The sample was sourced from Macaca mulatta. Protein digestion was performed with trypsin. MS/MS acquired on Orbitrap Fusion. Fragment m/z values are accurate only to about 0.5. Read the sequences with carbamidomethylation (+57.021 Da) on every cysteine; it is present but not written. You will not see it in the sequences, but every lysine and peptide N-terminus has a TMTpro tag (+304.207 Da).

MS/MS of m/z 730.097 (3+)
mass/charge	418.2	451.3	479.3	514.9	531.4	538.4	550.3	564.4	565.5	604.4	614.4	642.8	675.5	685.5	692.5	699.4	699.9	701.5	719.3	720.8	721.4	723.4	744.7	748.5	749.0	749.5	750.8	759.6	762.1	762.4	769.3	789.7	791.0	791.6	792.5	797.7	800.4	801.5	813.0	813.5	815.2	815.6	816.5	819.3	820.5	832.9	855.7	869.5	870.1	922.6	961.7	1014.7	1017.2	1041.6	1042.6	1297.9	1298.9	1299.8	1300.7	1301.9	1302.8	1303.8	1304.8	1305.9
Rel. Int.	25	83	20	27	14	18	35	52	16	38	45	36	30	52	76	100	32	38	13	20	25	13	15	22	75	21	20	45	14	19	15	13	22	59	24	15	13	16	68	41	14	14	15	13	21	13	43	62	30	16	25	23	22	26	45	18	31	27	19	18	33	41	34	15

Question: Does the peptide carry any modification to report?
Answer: None to report.

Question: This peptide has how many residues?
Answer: 14 residues in total.

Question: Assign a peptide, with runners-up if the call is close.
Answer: ELCLHAAQGLVQLK, 99%

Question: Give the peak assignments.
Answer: 699.4 b10++, 451.3 y1, 692.5 y3, 749.0 b11++, 813.0 b12++, 869.5 b13++, 791.6 y4, 564.4 y2, 614.4 b8++, 642.8 b9++, 550.3 b7++, 675.5 y3-NH3, 514.9 b6++, 961.7 y6, 792.5 y4 isotope, 820.5 b4, 479.3 b5++, 565.5 y2 isotope

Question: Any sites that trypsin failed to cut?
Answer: Missed sites: 0.

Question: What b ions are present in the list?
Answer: b4, b5, b6, b7, b8, b9, b10, b11, b12 and b13.